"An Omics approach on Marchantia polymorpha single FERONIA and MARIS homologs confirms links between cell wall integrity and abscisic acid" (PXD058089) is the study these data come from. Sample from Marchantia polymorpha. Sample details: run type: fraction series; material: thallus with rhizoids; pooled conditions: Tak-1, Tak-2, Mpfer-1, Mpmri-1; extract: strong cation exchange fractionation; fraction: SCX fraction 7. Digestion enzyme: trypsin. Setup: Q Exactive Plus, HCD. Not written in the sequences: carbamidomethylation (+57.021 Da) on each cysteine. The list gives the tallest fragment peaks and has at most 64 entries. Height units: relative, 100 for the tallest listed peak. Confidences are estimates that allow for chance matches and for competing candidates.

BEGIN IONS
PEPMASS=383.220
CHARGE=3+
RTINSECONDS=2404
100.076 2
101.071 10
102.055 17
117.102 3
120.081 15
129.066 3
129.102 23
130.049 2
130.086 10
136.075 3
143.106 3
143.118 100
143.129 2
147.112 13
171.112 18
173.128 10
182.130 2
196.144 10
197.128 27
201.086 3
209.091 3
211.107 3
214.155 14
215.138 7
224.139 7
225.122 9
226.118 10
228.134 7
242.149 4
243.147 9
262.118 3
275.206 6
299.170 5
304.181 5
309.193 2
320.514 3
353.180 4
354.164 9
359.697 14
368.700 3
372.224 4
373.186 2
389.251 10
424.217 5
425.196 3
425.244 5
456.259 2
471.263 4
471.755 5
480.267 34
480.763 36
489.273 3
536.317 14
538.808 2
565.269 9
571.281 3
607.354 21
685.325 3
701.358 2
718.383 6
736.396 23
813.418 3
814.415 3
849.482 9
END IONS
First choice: AVQLEAFNKK
Certainty: 99%
Modified residues: none; Calculated mass: 1146.6397 Da; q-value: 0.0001; From protein: phosphoenolpyruvate carboxylase (AXG93_2442s1010, A0A176VE82); Order taken from the database: none
Peak annotations: 101.071 (immonium Q), 102.055 (immonium E), 120.081 (immonium F), 129.102 (y1-H2O), 130.086 (y1-NH3), 143.118 (a2), 147.112 (y1), 171.112 (b2), 201.086 (internal-EA), 214.155 (internal-QL-CO), 228.134 (internal-VQ), 242.149 (internal-QL), 262.118 (internal-FN), 275.206 (y2), 299.170 (b3), 304.181 (y5^2), 359.697 (y6-H2O^2), 368.700 (y6^2), 372.224 (y3-NH3), 389.251 (y3), 425.244 (y7^2), 480.267 (y8-H2O^2), 480.763 (y8-NH3^2), 489.273 (y8^2), 536.317 (y4), 538.808 (y9^2), 607.354 (y5), 718.383 (y6-H2O), 736.396 (y6), 849.482 (y7)